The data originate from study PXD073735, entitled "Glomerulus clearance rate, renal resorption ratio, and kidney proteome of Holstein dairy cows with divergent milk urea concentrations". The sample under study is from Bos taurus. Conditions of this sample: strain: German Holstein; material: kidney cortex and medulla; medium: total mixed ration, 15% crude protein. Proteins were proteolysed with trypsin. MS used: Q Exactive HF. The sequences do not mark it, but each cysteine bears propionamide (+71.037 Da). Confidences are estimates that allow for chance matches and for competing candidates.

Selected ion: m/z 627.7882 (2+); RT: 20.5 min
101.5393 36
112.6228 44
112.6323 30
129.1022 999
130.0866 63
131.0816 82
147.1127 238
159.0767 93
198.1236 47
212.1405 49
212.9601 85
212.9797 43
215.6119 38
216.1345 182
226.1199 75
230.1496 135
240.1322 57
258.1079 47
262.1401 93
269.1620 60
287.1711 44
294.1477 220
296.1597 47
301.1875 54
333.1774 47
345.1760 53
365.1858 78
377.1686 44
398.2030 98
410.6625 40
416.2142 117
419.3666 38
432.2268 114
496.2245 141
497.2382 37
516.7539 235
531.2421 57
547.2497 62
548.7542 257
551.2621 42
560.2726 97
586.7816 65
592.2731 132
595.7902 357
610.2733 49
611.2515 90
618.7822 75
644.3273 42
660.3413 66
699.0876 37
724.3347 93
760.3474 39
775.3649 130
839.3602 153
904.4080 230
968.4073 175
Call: ASKEDIDMAM(ox)K
Est. probability: 0.99
Mods: oxidation on M10 | Elemental formula: C50H87N13O20S2 | Calculated monoisotopic mass: 1253.5632 Da | Bond coverage: 10 of 10 | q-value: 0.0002 | Protein's organism: Bos taurus | Measured neutral mass: 1253.562 Da | Cleavage: one end was not made by the enzyme
Assigned peaks: 129.1022 y1-H2O | 130.0866 y1-NH3 | 131.0816 a2 | 147.1127 y1 | 159.0767 b2 | 230.1496 y2-CH4SO | 269.1620 b3-H2O | 287.1711 b3 | 294.1477 y2 | 301.1875 y3-CH4SO | 345.1760 SKE internal | 365.1858 y3 | 398.2030 b4-H2O | 416.2142 b4 | 432.2268 y4-CH4SO | 496.2245 y4 | 516.7539 y9-CH4SO 2+ | 531.2421 b5 | 548.7542 y9 2+ | 560.2726 y10-CH4SO 2+ | 592.2731 y10 2+ | 595.7902 precursor-CH4SO 2+ | 611.2515 y5 | 618.7822 precursor-H2O 2+ | 644.3273 b6 | 660.3413 y6-CH4SO | 724.3347 y6 | 775.3649 y7-CH4SO | 839.3602 y7 | 904.4080 y8-CH4SO | 968.4073 y8